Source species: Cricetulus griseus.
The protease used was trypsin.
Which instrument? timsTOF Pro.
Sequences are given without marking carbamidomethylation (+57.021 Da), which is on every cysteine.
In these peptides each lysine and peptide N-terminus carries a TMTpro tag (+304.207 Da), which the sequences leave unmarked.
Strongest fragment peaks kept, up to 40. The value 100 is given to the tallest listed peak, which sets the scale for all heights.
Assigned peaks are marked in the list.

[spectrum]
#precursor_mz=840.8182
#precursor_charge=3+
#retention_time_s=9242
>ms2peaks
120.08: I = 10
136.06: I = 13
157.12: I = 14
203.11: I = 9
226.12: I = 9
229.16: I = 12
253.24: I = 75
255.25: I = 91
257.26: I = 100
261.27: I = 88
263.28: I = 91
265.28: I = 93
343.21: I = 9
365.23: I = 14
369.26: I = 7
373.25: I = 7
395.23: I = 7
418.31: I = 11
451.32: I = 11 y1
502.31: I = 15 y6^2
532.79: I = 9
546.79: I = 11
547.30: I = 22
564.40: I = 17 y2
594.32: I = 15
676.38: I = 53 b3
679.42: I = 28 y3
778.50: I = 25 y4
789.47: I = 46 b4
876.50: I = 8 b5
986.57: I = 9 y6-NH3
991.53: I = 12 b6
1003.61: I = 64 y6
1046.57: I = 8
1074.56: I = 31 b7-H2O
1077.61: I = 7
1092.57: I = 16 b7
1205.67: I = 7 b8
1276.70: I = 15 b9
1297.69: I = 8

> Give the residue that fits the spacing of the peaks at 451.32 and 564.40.
Between the peaks lies a gap of 113.08, matching leucine or isoleucine (L/I), for which the residue mass is 113.08.

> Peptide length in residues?
The peptide is 17 residues long.

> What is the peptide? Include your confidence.
IEEISDTLALQPQVDLK
Chance of being right: 99%

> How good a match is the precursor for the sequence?
-0.6 ppm, based on a calculated m/z of 840.8187.

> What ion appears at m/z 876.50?
m/z 876.50 is assigned as b5, that is, the first 5 residues (IEEIS), charge 1+.